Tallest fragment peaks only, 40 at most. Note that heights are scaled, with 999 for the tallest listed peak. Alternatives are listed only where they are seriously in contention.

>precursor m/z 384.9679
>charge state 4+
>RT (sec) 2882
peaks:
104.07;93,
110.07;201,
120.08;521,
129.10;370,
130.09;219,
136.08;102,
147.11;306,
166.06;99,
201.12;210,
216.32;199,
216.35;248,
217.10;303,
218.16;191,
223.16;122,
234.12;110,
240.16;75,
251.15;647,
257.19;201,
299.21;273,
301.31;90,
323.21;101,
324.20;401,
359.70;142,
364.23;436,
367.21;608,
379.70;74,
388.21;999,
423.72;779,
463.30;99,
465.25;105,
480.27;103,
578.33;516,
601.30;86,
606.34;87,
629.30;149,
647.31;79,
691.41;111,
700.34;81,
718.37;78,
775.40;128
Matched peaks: immonium H 110.07, y1-H2O 129.10, y1-NH3 130.09, y1 147.11, y2-NH3 201.12, a2 223.16, b2 251.15, y6(2+) 359.70, b3 364.23, y7-NH3(2+) 379.70, y7(2+) 388.21, y8(2+) 423.72, b4 463.30, int. HLVD 465.25, y9(2+) 480.27, b5 578.33, b6 691.41, y7 775.40
Sequence: LHLVDLAGSERQAK
Posterior probability: 99%
Modified residues: none
Theoretical neutral mass: 1535.8420 Da
Share of listed intensity explained: 57%
Source protein: Kinesin-like protein KIF3A (Kif3a, P28741)
Location: 246-259
Species: Mus musculus
Precursor neutral mass: 1535.842 Da

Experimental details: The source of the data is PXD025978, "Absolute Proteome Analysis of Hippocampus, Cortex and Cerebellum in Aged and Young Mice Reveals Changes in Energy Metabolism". The sample was taken from Mus musculus. Experimental condition: strain: C57BL/10J; extract: SDS lysate, MED FASP LysC and trypsin digest. The protein sample was treated with trypsin for digestion. Acquisition: HCD on Q Exactive HF.